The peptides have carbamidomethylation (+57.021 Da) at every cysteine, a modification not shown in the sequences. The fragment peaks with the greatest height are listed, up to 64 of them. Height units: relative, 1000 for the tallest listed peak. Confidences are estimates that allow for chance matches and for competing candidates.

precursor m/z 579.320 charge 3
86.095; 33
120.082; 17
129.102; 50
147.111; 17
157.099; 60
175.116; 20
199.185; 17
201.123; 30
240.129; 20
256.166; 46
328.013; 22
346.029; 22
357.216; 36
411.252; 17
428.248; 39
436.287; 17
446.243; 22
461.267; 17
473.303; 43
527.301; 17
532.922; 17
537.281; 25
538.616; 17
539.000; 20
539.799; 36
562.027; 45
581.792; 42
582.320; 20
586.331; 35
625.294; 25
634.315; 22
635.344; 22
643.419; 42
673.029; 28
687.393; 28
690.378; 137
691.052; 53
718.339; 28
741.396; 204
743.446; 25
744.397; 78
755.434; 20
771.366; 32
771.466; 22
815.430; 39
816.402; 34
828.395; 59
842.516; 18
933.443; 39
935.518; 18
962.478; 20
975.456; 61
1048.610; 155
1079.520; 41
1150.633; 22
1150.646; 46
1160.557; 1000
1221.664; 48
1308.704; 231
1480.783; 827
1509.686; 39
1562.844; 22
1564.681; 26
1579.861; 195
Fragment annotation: y16 at 1480.783 | y14 at 1308.704 | y17 at 1579.861 | y15^2+ at 690.378 | b2 at 157.099 | a2 at 129.102 | y13 at 1221.664 | b3 at 256.166 | y5 at 473.303 | y7 at 643.419 | b5 at 428.248 | b4 at 357.216 | b7 at 586.331 | imm L/I at 86.095 | y2-17 at 201.123 | y8 at 771.466 | y17-17 at 1562.844 | y12 at 1150.633 | y9 at 842.516 | y1 at 147.111
Interpretation: GVVTASAGNHAQGLALAAK
Confidence: almost certain, 99%
Modifications: none
Formula: C74H126N24O24
Monoisotopic mass: 1734.9377 Da
Residues the ladder does not order: G1-V2, G8-H10, G13-L14, A15-A18

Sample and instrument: Organism of origin: Pseudomonas fluorescens. Experimental condition: material: cells; medium: BHI broth; time: 24 h growth; extract: whole-cell lysate, tryptic digest. For digestion, trypsin was used. Instrument for these spectra: TripleTOF 6600.